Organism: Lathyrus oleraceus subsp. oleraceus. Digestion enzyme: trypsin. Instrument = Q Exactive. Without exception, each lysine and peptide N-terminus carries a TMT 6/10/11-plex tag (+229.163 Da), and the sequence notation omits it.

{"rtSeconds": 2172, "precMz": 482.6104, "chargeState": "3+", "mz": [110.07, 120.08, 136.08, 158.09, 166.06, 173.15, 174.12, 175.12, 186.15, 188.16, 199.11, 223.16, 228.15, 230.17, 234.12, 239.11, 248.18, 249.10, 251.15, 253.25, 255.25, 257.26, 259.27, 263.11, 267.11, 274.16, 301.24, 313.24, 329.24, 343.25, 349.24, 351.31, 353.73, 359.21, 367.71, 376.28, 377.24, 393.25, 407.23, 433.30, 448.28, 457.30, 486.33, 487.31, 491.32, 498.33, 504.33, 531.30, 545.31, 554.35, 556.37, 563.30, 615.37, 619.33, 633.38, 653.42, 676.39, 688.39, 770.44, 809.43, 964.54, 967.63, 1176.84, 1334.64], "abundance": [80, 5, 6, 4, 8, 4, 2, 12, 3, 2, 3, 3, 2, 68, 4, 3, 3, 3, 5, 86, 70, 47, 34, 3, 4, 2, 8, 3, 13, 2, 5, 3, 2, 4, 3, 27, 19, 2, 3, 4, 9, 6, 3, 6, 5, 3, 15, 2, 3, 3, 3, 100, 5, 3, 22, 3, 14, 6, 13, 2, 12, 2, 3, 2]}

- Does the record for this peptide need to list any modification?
  No reportable modification.

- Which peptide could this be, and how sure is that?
  #1 FADIHEQK (confidence 99%)

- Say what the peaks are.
  563.30 -> b3+, 110.07 -> H immonium, 230.17 -> cleaved tag, 376.28 -> y1+, 633.38 -> y3+, 377.24 -> b1+, 504.33 -> y2+, 676.39 -> b4+, 770.44 -> y4+, 448.28 -> b2+, 487.31 -> y2-NH3+, 349.24 -> a1+, 120.08 -> F immonium, 615.37 -> y3-H2O+, 251.15 -> internal-IH, 267.11 -> internal-HE, 407.23 -> b5++, 249.10 -> internal-HE-H2O, 223.16 -> internal-IH-CO, 239.11 -> internal-HE-CO, 486.33 -> y2-H2O+

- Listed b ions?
  b1, b2, b3, b4 and b5.

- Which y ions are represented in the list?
  y1, y2, y3 and y4.

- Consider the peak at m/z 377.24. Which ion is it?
  m/z 377.24, ion b1+, the first residue (F), charge 1+.